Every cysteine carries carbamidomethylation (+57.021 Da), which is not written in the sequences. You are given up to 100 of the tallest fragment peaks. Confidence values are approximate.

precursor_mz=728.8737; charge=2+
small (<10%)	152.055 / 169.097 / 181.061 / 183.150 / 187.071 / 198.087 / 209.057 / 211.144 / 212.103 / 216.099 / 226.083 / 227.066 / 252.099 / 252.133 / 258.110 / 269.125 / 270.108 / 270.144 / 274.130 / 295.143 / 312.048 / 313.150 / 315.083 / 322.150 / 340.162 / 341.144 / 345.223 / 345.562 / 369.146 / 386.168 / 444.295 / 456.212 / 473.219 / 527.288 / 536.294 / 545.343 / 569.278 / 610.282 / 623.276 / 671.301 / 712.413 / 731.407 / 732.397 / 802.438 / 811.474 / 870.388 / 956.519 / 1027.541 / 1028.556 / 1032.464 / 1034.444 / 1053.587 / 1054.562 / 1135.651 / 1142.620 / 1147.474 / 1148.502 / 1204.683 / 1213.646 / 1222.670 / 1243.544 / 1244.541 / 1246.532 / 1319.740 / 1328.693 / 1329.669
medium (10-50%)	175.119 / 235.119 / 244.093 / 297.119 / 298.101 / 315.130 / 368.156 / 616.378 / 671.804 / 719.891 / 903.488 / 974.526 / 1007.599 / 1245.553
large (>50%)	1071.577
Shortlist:
* QDAAPATADATVVAR [99%]
Mods: none; Elemental formula: C60H101N19O23; Error: +0.7 ppm; Bond coverage: 13 of 14; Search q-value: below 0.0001; Protein: Amidase (Rmet_1873, Q1LM74); Residues: 93-107; Taxon: Cupriavidus metallidurans; Stretches of unproven order: V13-A14
What each peak is: [(1071.577, "y11"), (315.130, "b3"), (616.378, "y6"), (244.093, "b2"), (903.488, "y9"), (368.156, "b4-18"), (298.101, "b3-17"), (297.119, "b3-18"), (974.526, "y10"), (175.119, "y1"), (802.438, "y8"), (1142.620, "y12"), (731.407, "y7"), (169.097, "int. AP"), (1213.646, "y13"), (386.168, "b4"), (227.066, "b2-17"), (536.294, "y11^2"), (226.083, "b2-18"), (369.146, "b4-17"), (527.288, "y11-18^2"), (187.071, "int. DA"), (270.144, "int. PAT"), (216.099, "a2"), (1054.562, "y11-17"), (345.223, "y3"), (456.212, "int. PATAD"), (252.133, "int. PAT-18"), (258.110, "int. DAA"), (545.343, "y5"), (956.519, "y10-18"), (444.295, "y4"), (1328.693, "y14")]

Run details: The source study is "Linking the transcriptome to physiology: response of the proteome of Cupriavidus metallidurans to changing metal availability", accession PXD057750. Species of origin: Cupriavidus metallidurans CH34. The sample: medium: Tris-buffered mineral salt medium with sodium gluconate. The proteins had been digested by trypsin. The fragmentation method was HCD, and the measurements were made on Orbitrap Exploris 480.